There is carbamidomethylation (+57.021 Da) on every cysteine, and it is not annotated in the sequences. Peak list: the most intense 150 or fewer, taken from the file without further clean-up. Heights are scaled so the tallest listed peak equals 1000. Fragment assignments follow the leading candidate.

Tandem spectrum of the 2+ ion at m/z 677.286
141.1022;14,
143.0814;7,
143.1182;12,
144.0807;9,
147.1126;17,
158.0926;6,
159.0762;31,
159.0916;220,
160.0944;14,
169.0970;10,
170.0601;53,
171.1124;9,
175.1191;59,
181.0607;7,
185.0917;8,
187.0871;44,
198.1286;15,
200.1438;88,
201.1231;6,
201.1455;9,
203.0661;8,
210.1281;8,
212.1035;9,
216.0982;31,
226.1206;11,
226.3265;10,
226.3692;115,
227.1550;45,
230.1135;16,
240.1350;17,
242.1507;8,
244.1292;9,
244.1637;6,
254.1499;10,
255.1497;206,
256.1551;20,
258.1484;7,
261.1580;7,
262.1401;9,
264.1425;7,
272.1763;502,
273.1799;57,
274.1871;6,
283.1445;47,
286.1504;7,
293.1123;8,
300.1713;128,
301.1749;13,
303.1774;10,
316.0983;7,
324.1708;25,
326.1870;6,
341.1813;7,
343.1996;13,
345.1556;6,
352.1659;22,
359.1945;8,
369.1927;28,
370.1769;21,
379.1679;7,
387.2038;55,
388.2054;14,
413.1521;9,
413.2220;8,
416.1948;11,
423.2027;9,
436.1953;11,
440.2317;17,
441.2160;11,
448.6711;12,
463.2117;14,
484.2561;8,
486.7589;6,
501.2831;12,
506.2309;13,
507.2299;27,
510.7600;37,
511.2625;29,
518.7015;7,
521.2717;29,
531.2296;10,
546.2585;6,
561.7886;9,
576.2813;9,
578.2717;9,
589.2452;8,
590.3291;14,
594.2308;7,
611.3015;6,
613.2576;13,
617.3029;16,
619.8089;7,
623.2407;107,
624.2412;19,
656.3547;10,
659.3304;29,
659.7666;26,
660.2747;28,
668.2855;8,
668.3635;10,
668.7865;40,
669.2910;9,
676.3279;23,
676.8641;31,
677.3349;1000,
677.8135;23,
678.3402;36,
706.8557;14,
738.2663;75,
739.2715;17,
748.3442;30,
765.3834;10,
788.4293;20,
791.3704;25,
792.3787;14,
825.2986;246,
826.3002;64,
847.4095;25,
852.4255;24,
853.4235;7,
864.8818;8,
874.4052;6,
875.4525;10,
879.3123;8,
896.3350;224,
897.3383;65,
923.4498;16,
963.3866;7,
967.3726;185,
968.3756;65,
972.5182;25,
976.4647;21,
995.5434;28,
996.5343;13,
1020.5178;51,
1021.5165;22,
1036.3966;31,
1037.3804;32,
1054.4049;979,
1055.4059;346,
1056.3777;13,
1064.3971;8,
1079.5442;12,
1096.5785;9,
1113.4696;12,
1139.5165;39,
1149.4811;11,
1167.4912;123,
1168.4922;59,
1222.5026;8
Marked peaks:
m/z 143.0814: int. AA
m/z 158.0926: y1-NH3
m/z 159.0762: int. SA
m/z 159.0916: imm. W
m/z 160.0944: imm. W isotope
m/z 175.1191: y1
m/z 201.1231: int. LS
m/z 203.0661: int. SD
m/z 212.1035: int. SAA-H2O
m/z 230.1135: int. SAA
m/z 272.1763: a2
m/z 273.1799: a2 isotope
m/z 286.1504: y2-NH3
m/z 300.1713: b2
m/z 301.1749: b2 isotope
m/z 303.1774: y2
m/z 343.1996: int. LSAA
m/z 369.1927: b3-H2O
m/z 387.2038: b3
m/z 388.2054: b3 isotope
m/z 413.1521: y6(2+)
m/z 440.2317: b4-H2O
m/z 448.6711: y7(2+)
m/z 463.2117: y3
m/z 518.7015: y9-H2O(2+)
m/z 623.2407: y4
m/z 624.2412: y4 isotope
m/z 668.2855: precursor-H2O(2+)
m/z 738.2663: y5
m/z 739.2715: y5 isotope
m/z 825.2986: y6
m/z 826.3002: y6 isotope
m/z 879.3123: y7-NH3
m/z 896.3350: y7
m/z 897.3383: y7 isotope
m/z 967.3726: y8
m/z 968.3756: y8 isotope
m/z 1036.3966: y9-H2O
m/z 1037.3804: y9-NH3
m/z 1054.4049: y9
m/z 1055.4059: y9 isotope
m/z 1149.4811: y10-H2O
m/z 1167.4912: y10
m/z 1168.4922: y10 isotope
Peptide candidates:
  WLSAASDCCQR [0.99]
Mods: only the fixed ones | Matched intensity: 56% | Bond coverage: 10 of 10 | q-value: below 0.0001 | Neutral mass: 1352.557 Da
Probable co-eluting peptide: SQYEVMAEQNR, 2+, precursor 677.81. Ions: b2 216.0982, y5 617.3029, y6 748.3442, y7 847.4095, y9 1139.5165

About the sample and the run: In terms of species, the sample is from Homo sapiens. Conditions of this sample: strain: MCF7; material: cells; extract: pan-14-3-3 immunoprecipitation. Digestion enzyme: trypsin. Instrument: Orbitrap Exploris 480; fragmentation: HCD.